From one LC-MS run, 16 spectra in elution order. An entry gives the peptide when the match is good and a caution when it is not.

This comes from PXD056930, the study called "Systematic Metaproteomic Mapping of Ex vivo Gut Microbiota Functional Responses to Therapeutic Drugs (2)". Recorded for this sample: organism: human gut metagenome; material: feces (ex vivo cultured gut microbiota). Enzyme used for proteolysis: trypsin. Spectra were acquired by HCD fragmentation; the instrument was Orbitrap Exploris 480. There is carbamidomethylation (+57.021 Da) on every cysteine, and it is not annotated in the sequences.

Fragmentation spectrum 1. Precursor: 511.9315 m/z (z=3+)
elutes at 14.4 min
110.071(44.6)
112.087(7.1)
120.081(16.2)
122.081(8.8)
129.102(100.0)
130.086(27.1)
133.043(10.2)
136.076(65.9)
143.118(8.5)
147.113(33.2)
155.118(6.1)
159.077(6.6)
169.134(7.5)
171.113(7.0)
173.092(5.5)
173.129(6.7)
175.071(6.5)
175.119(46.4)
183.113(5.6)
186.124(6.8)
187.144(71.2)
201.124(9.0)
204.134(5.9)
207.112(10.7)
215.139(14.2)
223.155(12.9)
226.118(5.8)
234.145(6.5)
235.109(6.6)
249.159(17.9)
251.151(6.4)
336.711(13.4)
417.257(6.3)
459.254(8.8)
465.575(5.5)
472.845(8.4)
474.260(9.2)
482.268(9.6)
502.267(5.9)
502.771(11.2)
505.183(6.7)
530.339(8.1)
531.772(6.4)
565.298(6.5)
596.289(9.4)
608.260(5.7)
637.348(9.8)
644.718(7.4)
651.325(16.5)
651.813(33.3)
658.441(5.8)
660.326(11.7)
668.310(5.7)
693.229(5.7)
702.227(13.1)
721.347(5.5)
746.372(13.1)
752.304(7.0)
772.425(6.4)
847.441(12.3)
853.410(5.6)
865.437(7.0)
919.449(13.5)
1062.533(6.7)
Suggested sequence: TLQEDCEKLNKR (very likely, 90%)
Fragment annotation:
112.087  imm R-NH3
133.043  imm C(cam)
175.119  y1
187.144  a2
215.139  b2
417.257  y3
474.260  y7^2+
530.339  y4
531.772  y8^2+
596.289  y9^2+
651.325  y10-H2O^2+
651.813  y10-NH3^2+
658.441  y5
660.326  y10^2+
1062.533  y8

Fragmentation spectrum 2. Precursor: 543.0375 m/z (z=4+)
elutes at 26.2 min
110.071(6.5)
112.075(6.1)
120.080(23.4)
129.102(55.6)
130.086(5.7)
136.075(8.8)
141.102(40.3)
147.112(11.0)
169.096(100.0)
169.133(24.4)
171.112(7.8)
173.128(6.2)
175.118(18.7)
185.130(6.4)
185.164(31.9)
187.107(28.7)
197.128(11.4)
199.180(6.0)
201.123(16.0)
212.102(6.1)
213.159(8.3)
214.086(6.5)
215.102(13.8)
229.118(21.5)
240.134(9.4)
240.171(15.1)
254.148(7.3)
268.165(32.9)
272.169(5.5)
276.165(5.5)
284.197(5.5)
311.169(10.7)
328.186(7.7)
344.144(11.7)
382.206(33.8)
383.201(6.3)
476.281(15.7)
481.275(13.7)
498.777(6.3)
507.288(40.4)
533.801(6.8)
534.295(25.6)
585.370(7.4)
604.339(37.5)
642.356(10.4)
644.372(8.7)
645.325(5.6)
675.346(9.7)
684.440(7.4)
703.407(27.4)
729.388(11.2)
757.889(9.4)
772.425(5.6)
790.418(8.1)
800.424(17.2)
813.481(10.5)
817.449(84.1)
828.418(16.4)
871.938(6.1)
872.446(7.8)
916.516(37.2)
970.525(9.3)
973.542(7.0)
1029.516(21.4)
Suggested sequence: VIDVEVVEEKPAEEAEQKK (very likely, 90%)
Fragment annotation:
129.102  y1-H2O
130.086  y1-NH3
147.112  y1
185.164  a2
213.159  b2
328.186  b3
757.889  y13^2+
871.938  y15^2+
872.446  y15^2+ M+1
1029.516  y9

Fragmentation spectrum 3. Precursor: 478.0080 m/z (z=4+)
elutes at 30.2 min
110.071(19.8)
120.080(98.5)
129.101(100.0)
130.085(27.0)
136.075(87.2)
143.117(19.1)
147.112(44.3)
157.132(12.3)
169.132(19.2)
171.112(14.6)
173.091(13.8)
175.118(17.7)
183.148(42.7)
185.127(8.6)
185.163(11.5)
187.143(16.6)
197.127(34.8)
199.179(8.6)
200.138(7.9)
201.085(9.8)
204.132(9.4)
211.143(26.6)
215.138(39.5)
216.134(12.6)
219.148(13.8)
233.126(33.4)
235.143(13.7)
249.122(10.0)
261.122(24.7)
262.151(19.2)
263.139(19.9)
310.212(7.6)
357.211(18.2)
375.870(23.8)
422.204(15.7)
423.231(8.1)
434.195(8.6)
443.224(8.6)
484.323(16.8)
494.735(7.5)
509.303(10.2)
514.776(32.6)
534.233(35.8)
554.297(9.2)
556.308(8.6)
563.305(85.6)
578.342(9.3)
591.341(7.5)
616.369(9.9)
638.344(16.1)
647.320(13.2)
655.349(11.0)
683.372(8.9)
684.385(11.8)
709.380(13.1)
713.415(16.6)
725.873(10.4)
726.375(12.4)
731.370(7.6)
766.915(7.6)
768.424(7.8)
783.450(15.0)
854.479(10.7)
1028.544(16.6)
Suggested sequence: VPYVGVDKDNLAEFSKK (very likely, 90%)
Fragment annotation:
120.080  imm F
129.101  y1-H2O
130.085  y1-NH3
136.075  imm Y
147.112  y1
169.132  a2
197.127  b2
509.303  y4
638.344  y5
709.380  y6
725.873  y13^2+
726.375  y13^2+ M+1
Probably co-isolated: VPLPPYITHAAQK/3 at m/z 478.94, with b3 310.212, y5 554.297, y6 655.349, y7 768.424, y9 1028.544

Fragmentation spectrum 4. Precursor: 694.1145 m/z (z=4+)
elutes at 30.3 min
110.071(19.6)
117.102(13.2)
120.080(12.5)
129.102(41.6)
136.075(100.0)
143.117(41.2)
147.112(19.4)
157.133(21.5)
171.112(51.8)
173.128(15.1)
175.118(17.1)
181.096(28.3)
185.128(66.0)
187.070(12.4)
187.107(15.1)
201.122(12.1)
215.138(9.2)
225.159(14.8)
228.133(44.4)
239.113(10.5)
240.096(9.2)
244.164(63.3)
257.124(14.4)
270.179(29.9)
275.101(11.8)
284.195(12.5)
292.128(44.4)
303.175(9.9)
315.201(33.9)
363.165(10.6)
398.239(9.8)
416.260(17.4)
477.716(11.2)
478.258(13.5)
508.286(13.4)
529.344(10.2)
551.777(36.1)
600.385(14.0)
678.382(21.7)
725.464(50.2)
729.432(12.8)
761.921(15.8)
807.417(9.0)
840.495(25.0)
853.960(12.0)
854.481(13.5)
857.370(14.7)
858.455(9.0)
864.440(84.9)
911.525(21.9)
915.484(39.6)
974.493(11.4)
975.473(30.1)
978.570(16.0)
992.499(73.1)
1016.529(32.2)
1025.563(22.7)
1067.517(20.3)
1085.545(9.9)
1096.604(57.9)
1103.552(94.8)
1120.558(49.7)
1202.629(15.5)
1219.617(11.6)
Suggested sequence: YGEGAHIEPLPSPAM(ox)TKPNLLVTHGK (toss-up, 60%)
Fragment annotation:
110.071  imm H
129.102  y1-H2O
136.075  imm Y
147.112  y1
187.107  y2-NH3
477.716  b9^2+
508.286  y14^3+
761.921  y14^2+
853.960  y16^2+
857.370  b8
978.570  y9
1067.517  b10

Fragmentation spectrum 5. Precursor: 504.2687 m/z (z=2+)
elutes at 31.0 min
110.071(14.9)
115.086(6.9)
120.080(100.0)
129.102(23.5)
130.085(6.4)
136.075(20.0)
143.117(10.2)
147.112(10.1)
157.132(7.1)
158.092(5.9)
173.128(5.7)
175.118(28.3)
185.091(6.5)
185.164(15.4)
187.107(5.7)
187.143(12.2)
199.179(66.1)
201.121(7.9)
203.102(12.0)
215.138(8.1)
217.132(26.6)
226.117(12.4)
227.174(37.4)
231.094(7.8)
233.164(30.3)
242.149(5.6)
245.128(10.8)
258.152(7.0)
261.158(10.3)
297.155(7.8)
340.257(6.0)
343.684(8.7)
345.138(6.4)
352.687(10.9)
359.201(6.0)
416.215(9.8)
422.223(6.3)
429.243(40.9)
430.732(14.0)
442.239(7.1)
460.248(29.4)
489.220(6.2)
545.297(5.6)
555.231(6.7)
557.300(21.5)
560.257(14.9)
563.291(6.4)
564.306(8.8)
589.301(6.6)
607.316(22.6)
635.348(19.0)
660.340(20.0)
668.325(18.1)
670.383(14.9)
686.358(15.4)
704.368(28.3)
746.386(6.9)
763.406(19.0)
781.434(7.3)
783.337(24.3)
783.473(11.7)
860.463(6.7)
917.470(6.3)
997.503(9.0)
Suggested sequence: FPQAFIER (near certain, 99%)
Fragment annotation:
120.080  imm F
158.092  y1-NH3
175.118  y1
217.132  a2
245.128  b2
297.155  internal-PQA
422.223  y7-NH3^2+
430.732  y7^2+
564.306  y4
635.348  y5
686.358  b6-H2O
704.368  b6
746.386  y6-NH3
763.406  y6
860.463  y7

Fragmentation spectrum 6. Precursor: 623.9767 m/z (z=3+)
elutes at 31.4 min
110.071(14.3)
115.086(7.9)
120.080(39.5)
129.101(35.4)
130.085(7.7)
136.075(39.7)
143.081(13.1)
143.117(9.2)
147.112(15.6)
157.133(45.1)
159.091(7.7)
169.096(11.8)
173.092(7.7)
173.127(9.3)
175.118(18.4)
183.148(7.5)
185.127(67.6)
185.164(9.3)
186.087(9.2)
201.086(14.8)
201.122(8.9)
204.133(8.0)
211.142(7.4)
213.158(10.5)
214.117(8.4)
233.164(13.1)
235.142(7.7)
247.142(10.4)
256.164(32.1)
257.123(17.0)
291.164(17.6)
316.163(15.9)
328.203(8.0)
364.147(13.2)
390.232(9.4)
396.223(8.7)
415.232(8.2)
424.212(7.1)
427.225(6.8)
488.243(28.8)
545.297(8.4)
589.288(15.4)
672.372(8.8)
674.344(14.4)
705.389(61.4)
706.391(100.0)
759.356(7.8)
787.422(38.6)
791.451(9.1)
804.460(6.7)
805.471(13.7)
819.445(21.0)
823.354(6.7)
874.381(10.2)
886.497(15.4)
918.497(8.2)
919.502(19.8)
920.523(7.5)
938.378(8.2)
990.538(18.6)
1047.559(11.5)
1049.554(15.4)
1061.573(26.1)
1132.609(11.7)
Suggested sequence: LFSRPAFIDSM(ox)TPSER (very likely, 90%)
Fragment annotation:
120.080  imm F
175.118  y1
233.164  a2
488.243  y4
589.288  y5
672.372  b6
759.356  y7-CH4SO
791.451  a7
819.445  b7
823.354  y7
874.381  y8-CH4SO
938.378  y8
1047.559  b9
Probably co-isolated: IAAANVPAFVSGK/2 at m/z 622.85, with y1 147.112, b2 185.127, y2 204.133, b3 256.164, y3 291.164, y4 390.232, y7 705.389, y8 804.460, y9 918.497

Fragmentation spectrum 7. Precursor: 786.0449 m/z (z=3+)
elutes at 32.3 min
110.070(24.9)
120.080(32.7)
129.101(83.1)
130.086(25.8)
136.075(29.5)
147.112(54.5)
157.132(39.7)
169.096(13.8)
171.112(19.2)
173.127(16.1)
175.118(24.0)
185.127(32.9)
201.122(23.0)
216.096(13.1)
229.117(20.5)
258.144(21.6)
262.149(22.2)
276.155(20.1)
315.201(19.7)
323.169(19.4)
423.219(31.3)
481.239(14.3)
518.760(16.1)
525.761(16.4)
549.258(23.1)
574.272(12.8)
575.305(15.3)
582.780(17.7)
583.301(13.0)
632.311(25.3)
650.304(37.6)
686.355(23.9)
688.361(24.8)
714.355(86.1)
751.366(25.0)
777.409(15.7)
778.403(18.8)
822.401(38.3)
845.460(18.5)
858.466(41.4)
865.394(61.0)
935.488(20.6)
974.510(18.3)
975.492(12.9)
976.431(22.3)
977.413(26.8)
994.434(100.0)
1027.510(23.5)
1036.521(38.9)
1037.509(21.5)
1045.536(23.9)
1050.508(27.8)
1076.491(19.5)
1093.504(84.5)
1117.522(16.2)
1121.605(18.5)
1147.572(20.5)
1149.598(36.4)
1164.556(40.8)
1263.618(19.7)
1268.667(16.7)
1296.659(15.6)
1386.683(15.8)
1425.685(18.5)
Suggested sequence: LEHTINNLDNVVENTTSAESR (very likely, 90%)
Fragment annotation:
110.070  imm H
175.118  y1
262.149  y2
481.239  b4
525.761  b9^2+
549.258  y5
574.272  b10-NH3^2+
582.780  b10^2+
632.311  b11^2+
650.304  y6
822.401  b7
865.394  y8
935.488  b8
976.431  y9-H2O
977.413  y9-NH3
994.434  y9
1050.508  b9
1076.491  y10-NH3
1093.504  y10
1164.556  b10
1263.618  b11

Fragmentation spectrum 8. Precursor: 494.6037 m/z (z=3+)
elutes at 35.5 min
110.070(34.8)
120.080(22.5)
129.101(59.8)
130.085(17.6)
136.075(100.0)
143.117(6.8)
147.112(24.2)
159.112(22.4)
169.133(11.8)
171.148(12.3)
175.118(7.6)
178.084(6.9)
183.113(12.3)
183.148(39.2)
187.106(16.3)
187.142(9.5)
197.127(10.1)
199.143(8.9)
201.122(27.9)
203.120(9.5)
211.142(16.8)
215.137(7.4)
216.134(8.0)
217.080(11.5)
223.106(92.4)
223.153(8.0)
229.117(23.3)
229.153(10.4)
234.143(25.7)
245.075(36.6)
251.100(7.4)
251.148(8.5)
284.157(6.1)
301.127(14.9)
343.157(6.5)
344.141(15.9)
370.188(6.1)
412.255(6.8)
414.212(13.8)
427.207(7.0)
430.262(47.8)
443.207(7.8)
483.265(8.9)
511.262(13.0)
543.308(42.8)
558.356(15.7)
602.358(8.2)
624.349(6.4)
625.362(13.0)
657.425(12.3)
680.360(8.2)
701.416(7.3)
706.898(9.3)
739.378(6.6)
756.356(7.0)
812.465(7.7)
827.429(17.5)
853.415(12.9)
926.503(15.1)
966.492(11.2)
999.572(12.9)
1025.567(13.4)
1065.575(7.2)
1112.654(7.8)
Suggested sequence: IDEVVVFHPLGEK (near certain, 99%)
Fragment annotation:
110.070  imm H
120.080  imm F
129.101  y1-H2O
130.085  y1-NH3
147.112  y1
201.122  a2
229.117  b2
344.141  internal-DEV
443.207  internal-DEVV
483.265  internal-VVFH
543.308  y5
680.360  y6
827.429  y7
926.503  y8
1025.567  y9
Probably co-isolated: VSYPIYHIDNIVKPVSK/4 at m/z 493.78, with b2 187.106, y2 234.143, y4 430.262, y5 558.356, y6 657.425, y9 999.572, y10 1112.654

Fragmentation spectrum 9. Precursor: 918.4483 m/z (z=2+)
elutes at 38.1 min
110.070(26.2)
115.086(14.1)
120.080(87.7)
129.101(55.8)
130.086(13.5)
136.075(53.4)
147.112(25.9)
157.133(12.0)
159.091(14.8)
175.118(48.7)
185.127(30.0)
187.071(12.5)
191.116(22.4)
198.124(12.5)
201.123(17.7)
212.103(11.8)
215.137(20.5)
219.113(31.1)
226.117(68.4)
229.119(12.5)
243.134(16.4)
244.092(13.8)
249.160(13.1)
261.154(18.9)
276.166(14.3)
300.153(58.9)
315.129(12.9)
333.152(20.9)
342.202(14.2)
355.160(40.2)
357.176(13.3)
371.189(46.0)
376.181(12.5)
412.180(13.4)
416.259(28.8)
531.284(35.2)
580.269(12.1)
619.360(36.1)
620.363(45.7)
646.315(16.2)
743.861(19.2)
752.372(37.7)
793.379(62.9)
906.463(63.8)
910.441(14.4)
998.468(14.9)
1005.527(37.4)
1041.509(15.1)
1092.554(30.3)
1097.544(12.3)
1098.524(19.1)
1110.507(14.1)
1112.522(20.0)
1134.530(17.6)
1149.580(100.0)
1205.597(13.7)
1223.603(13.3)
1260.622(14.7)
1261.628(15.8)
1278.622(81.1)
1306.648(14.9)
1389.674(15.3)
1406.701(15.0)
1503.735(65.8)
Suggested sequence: FANPQEGSVIFDDQIR (near certain, 99%)
Fragment annotation:
120.080  imm F
175.118  y1
187.071  internal-EG
191.116  a2
198.124  internal-PQ-CO
212.103  internal-NP
219.113  b2
226.117  internal-PQ
244.092  internal-DQ
315.129  internal-QEG
333.152  b3
355.160  internal-PQE
357.176  internal-DQI
376.181  internal-IFD
412.180  internal-PQEG
416.259  y3
531.284  y4
646.315  y5
743.861  y13-NH3^2+
752.372  y13^2+
793.379  y6
906.463  y7
1005.527  y8
1092.554  y9
1149.580  y10
1260.622  y11-H2O
1261.628  y11-H2O M+1
1278.622  y11
1389.674  y12-NH3
1406.701  y12
1503.735  y13

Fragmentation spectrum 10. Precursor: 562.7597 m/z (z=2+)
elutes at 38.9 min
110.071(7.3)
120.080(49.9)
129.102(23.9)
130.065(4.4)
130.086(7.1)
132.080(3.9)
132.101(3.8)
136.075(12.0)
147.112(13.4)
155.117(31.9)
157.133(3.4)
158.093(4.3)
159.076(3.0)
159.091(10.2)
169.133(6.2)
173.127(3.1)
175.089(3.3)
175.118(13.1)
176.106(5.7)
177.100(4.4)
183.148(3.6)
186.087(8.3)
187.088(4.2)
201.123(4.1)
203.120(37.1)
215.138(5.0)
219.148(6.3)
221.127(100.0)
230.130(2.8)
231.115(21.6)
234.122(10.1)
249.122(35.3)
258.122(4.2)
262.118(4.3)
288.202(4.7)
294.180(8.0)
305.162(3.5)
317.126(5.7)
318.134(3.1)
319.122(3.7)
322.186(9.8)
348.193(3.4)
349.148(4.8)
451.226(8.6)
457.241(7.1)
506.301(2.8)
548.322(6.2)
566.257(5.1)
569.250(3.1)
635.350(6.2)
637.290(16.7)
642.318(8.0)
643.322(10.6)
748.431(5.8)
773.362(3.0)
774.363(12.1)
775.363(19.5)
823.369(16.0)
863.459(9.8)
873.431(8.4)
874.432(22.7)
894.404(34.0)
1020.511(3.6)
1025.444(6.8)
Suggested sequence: VMAWADEFR (very likely, 90%)
Fragment annotation:
120.080  imm F
158.093  y1-NH3
159.091  imm W
175.118  y1
203.120  a2
231.115  b2
305.162  y2-NH3
322.186  y2
451.226  y3
566.257  y4
637.290  y5
823.369  y6
894.404  y7
1025.444  y8

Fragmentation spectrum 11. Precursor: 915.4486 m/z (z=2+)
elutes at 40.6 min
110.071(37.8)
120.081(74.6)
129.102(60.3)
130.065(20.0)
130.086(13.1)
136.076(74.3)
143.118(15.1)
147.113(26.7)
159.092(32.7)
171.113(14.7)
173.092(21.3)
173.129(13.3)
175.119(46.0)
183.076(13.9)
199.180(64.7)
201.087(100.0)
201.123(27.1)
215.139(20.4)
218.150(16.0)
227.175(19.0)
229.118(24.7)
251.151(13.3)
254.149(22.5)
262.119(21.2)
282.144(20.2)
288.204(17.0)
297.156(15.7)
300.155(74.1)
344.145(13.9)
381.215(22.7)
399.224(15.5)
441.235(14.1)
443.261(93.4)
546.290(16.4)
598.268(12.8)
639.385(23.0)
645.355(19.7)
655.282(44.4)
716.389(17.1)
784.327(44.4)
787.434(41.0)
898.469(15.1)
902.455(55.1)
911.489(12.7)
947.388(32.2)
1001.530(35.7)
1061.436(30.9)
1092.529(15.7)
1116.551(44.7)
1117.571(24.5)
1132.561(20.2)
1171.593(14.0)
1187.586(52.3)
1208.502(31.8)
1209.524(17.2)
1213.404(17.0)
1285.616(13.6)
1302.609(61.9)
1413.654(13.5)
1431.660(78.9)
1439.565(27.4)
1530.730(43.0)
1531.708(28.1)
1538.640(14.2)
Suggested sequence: EAVVEDADVDAAVEELR (very likely, 90%)
Fragment annotation:
143.118  internal-AV-CO
171.113  internal-AV
173.092  a2
175.119  y1
183.076  b2-H2O
201.087  b2
201.123  internal-VE-CO
229.118  internal-VE
282.144  b3-H2O
288.204  y2
300.155  b3
344.145  internal-VED
381.215  b4-H2O
399.224  b4
546.290  y4
645.355  y5
716.389  y6
787.434  y7
902.455  y8
1001.530  y9
1116.551  y10
1187.586  y11
1302.609  y12
1413.654  b14
1431.660  y13
1530.730  y14
Probably co-isolated: LIGDDEHGWDDEGVFNYEGGCYAK/3 at m/z 916.05, with y1 147.113, y2 218.150, b2 227.175, y5 598.268, y6 655.282, y7 784.327, y8 947.388, y9 1061.436, y10 1208.502, b13 1439.565, b14 1538.640

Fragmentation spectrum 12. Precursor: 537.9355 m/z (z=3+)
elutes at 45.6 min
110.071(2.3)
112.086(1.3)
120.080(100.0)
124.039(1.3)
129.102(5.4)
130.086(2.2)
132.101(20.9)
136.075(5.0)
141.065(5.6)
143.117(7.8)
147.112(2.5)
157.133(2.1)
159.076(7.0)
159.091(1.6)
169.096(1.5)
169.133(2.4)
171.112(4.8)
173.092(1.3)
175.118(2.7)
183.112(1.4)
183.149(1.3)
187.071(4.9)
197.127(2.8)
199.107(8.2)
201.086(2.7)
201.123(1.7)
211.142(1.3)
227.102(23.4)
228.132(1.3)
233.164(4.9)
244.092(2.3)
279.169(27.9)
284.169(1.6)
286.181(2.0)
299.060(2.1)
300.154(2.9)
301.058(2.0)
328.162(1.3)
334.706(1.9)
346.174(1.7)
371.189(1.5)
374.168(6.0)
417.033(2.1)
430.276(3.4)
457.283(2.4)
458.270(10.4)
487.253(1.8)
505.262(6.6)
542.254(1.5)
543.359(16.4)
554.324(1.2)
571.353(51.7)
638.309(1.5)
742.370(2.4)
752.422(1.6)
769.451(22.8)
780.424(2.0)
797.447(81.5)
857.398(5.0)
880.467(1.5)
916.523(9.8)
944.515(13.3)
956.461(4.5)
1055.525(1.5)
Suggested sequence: GEGIEAVVDSIEEHK (very likely, 90%)
Fragment annotation:
110.071  imm H
129.102  y1-H2O
130.086  y1-NH3
147.112  y1
159.076  a2
187.071  b2
244.092  b3
284.169  y2
542.254  y4
638.309  b7-H2O
742.370  y6
857.398  y7
956.461  y8
1055.525  y9

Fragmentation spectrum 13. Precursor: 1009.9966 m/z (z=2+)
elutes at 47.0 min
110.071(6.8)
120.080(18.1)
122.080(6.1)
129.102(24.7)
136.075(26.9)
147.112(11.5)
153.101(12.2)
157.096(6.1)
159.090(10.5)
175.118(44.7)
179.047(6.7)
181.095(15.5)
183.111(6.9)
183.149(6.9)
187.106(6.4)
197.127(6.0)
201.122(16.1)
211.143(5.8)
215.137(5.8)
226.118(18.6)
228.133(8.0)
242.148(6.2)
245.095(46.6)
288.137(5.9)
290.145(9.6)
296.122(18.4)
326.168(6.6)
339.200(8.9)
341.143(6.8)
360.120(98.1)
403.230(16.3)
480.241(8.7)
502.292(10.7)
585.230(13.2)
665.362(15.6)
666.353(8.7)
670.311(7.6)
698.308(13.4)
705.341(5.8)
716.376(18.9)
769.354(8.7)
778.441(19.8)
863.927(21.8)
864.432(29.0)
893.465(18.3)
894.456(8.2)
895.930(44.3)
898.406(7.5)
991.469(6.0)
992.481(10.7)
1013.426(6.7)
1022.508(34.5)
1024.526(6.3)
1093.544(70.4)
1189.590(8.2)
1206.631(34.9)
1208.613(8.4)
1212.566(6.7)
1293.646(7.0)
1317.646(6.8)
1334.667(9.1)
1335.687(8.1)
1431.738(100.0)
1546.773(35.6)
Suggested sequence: EVPM(ox)DPQLAEDIYVLDR (near certain, 99%)
Fragment annotation:
136.075  imm Y
175.118  y1
197.127  internal-VP
201.122  a2
226.118  internal-PQ
242.148  internal-QL
245.095  internal-PM(ox)
290.145  y2
326.168  b3
339.200  internal-PQL
341.143  internal-DPQ
360.120  internal-PM(ox)D
403.230  y3
502.292  y4
585.230  internal-PM(ox)DPQ
665.362  y5
716.376  y12^2+
778.441  y6
863.927  y15-CH4SO^2+
864.432  y15-CH4SO^2+ M+1
893.465  y7
895.930  y15^2+
1022.508  y8
1093.544  y9
1189.590  y10-NH3
1206.631  y10
1317.646  y11-NH3
1431.738  y12
1546.773  y13

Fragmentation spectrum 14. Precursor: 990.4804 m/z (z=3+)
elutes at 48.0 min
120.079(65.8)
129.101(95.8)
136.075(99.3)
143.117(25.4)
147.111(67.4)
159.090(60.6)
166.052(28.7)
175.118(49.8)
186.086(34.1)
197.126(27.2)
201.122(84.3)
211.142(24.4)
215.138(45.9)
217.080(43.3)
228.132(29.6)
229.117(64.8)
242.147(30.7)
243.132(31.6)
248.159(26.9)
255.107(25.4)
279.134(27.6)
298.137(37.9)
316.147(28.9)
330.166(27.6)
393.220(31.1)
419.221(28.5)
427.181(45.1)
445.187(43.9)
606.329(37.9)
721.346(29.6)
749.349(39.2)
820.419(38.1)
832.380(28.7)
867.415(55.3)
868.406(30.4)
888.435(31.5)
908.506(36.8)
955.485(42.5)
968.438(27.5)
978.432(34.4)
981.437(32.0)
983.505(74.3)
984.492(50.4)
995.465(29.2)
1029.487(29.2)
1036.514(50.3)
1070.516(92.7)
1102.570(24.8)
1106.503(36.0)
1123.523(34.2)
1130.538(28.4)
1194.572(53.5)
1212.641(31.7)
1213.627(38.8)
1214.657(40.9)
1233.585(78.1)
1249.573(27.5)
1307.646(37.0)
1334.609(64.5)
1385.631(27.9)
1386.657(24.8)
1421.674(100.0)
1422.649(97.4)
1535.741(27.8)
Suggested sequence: SKGLEEGVDNYGWNLLAQQSGEFTQAK (very likely, 90%)
Fragment annotation:
120.079  imm F
129.101  y1-H2O
136.075  imm Y
147.111  y1
159.090  imm W
201.122  y2-NH3
867.415  y8
888.435  b16^2+
978.432  y9-NH3
984.492  precursor-H2O^3+
995.465  y9
1029.487  b10
1106.503  y10-NH3
1123.523  y10
1194.572  y11
1249.573  b12
1307.646  y12
Probably co-isolated: DLSELSTYSYVDNVAFR/2 at m/z 989.97, with y1 175.118, b2 229.117, b3 316.147, y3 393.220, b4 445.187, y5 606.329, y9 1070.516, y10 1233.585

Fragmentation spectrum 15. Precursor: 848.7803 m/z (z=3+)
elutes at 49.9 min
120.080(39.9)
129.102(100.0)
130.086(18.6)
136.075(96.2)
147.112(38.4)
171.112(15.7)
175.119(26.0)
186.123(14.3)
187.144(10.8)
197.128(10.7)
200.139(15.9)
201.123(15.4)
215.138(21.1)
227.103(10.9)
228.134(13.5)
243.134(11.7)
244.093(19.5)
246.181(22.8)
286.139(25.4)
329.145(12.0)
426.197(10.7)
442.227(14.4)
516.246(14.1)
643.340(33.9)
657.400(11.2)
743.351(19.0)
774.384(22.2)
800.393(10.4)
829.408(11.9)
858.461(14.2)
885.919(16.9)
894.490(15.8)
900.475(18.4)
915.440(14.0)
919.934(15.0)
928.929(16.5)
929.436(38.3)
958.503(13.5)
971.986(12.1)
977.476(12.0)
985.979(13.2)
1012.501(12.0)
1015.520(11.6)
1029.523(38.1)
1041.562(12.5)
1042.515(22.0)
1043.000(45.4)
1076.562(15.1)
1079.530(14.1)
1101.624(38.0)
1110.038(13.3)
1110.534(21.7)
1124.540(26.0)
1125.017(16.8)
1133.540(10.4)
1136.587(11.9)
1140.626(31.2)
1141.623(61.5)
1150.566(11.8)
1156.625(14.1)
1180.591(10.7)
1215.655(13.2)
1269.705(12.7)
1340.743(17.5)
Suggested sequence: SGKNELEAFEVALDNVRPTVEVK (very likely, 90%)
Fragment annotation:
120.080  imm F
129.102  y1-H2O
130.086  y1-NH3
147.112  y1
246.181  y2
329.145  internal-DNV
442.227  internal-LDNV
516.246  b5
743.351  b14-H2O^2+
800.393  b15-H2O^2+
829.408  b8
858.461  y15^2+
958.503  y17^2+
1076.562  b20-H2O^2+
1136.587  y20^2+
1156.625  y10
1269.705  y11
1340.743  y12

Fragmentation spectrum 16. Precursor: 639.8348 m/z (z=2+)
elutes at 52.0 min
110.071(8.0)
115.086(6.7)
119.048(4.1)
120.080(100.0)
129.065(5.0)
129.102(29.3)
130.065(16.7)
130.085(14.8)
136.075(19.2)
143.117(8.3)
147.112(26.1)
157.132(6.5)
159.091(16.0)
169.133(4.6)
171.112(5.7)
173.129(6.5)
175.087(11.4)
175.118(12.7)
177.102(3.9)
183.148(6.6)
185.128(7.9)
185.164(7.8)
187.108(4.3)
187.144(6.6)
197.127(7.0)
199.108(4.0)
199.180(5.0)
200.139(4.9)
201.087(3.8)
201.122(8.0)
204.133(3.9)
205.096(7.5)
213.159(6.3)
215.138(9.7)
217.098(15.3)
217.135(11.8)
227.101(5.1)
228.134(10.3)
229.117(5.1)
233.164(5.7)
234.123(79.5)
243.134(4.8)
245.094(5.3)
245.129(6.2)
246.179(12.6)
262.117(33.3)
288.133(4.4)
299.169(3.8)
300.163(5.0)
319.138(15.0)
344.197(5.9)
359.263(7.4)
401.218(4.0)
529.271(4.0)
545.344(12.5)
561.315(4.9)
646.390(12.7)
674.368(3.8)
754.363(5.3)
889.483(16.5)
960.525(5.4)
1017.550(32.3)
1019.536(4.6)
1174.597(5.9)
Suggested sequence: NFGAGWTWLVK (near certain, 99%)
Fragment annotation:
120.080  imm F
129.065  internal-GA
129.102  y1-H2O
130.085  y1-NH3
147.112  y1
159.091  imm W
177.102  internal-FG-CO
185.164  internal-LV-CO
205.096  internal-FG
213.159  internal-LV
234.123  a2
245.094  b2-NH3
246.179  y2
262.117  b2
288.133  internal-WT
319.138  b3
359.263  y3
401.218  internal-TWL
545.344  y4
646.390  y5
889.483  y7
960.525  y8
1017.550  y9